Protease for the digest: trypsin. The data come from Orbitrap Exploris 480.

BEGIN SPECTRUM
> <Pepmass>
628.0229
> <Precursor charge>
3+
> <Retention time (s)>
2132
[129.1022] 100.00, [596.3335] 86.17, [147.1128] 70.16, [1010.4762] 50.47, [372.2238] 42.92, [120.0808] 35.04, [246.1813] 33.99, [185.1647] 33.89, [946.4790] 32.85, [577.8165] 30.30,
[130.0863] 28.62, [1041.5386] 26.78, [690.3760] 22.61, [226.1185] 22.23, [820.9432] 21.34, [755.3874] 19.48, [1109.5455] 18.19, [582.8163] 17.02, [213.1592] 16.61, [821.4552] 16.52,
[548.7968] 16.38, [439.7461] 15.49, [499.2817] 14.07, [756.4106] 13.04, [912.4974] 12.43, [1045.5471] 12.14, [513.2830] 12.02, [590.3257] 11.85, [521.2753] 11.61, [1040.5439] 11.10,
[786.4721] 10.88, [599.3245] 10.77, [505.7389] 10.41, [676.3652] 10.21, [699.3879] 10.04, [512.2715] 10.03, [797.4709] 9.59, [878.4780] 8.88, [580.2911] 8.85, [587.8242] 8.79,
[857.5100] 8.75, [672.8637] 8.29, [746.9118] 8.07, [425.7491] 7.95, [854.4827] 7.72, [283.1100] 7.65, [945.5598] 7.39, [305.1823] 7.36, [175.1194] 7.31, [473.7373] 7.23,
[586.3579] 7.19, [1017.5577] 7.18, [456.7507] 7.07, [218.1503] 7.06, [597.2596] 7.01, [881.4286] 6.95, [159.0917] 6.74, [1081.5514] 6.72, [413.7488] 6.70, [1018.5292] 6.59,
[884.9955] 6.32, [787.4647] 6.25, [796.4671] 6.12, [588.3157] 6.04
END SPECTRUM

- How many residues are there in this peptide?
  Its length is 16 residues.

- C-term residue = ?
  Lysine, i.e. K.

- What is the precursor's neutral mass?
  1881.047 Da, obtained as 3 × (m/z − 1.00728).

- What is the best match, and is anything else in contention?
  LKEDRVHFATVTLPQK, very high, 99%

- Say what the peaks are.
  y(1) = 147.1128, y(3) = 372.2238, y(5) = 586.3579, y(7) = 786.4721, y(8) = 857.5100, y(13)++ = 756.4106, y(14)++ = 820.9432, y(15)++ = 884.9955, b(7) = 878.4780, b(7)++ = 439.7461, b(8)++ = 513.2830, b(9)++ = 548.7968, b(10)++ = 599.3245, b(12)++ = 699.3879, y(1)-H2O = 129.1022, y(1)-NH3 = 130.0863, b(10)-H2O++ = 590.3257, b(12)-H2O++ = 690.3760, b(13)-H2O++ = 746.9118, imm(F) = 120.0808
Probably mixed in: M(+15.99)YLRPGFEVK/2 at m/z 628.33, with y(2) = 246.1813, b(4) = 580.2911, y(6) = 676.3652, b(7) = 881.4286, b(8) = 1010.4762, b(9) = 1109.5455